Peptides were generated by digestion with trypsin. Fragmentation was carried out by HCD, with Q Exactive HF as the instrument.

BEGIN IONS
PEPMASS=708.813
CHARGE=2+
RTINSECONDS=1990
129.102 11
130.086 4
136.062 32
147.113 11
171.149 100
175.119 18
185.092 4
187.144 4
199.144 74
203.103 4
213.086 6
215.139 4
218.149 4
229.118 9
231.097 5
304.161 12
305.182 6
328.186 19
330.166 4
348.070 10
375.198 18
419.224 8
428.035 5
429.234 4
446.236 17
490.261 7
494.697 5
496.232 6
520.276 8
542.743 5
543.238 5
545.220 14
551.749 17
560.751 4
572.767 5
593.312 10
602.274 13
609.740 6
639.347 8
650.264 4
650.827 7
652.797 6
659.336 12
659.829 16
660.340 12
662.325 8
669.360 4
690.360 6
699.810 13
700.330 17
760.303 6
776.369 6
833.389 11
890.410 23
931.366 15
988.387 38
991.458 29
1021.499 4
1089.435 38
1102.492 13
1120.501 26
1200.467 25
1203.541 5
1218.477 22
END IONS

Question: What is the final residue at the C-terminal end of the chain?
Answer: Arginine (R)

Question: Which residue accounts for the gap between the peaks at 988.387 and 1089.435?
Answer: A difference of 101.048 is observed; it matches threonine (T), residue mass 101.048.

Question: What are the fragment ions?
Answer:
mz,ion
175.12,y1 +R
304.16,y2 +E
375.20,y3 +A
446.24,y4 +A
760.30,y6 +S(ph)F
931.37,y8 +GN
988.39,y9 +G
494.70,y9^2
1089.44,y10 +T
545.22,y10^2
1218.48,y11 +E
609.74,y11^2
199.14,b2 +VV
328.19,b3 +E
429.23,b4 +T
662.33,y6-98
776.37,y7-98
833.39,y8-98
890.41,y9-98
991.46,y10-98
496.23,y10-98^2
1120.50,y11-98
1200.47,y11-18
560.75,y11-98^2
171.15,a2
699.81,prec-18^2
203.10,internal ET-28
213.09,internal ET-18
229.12,internal VE
231.10,internal ET
330.17,internal VET

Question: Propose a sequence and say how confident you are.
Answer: VVETGGNS(ph)FAAER
Match confidence: 0.99
Competing matches: nothing close

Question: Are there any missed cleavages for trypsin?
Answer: Zero missed sites.

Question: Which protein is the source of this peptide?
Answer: Arginine deiminase (arcA, P13981), residues 340 to 352.